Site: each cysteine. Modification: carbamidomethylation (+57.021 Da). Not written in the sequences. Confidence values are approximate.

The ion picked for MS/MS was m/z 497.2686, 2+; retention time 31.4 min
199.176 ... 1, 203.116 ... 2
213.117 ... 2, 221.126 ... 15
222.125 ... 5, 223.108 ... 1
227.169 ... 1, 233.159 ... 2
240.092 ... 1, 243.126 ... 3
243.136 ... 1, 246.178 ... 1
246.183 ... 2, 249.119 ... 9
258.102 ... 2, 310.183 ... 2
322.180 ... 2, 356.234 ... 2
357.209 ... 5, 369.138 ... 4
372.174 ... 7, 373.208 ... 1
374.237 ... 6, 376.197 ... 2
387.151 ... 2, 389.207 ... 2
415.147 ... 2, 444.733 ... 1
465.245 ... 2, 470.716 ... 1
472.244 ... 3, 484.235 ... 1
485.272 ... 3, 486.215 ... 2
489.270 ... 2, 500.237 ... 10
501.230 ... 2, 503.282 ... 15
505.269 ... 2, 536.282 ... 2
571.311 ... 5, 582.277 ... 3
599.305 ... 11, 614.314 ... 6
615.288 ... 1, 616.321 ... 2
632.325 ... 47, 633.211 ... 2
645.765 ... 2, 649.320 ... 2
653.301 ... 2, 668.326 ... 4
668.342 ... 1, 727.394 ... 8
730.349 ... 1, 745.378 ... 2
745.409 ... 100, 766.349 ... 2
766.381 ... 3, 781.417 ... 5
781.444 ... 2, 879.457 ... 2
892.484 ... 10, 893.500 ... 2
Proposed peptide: TFLEEQVK (confidence 0.99)
Modified residues: none
Chemical formula: C45H72N10O15
Calculated monoisotopic mass: 992.5179 Da
Mass error: +4.8 ppm
Intensity explained: 71%
Backbone bonds with an ion: 6 of 7
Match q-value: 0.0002
Species: Candidatus Lokiarchaeum
Precursor neutral mass: 992.523 Da
Stretches of unproven order: V7-K8
Matched peaks:
221.126 a2
243.136 y4-H2O 2+
246.183 y2
249.119 b2
357.209 y3-NH3
369.138 internal EEQ-H2O
372.174 internal LEE
373.208 y6 2+
374.237 y3
387.151 internal EEQ
485.272 y4-H2O
500.237 internal LEEQ
503.282 y4
614.314 y5-H2O
615.288 y5-NH3
632.325 y5
727.394 y6-H2O
730.349 b6-H2O
745.409 y6
892.484 y7

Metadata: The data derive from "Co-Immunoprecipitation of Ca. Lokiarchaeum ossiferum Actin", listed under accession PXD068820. Source organism: Candidatus Lokiarchaeum ossiferum. Conditions of this sample: material: formaldehyde-crosslinked cell lysate; treatment: IgG beads (control); extract: immunoprecipitation, on-bead digest. Protein cleavage by trypsin. The measurements were made on timsTOF HT.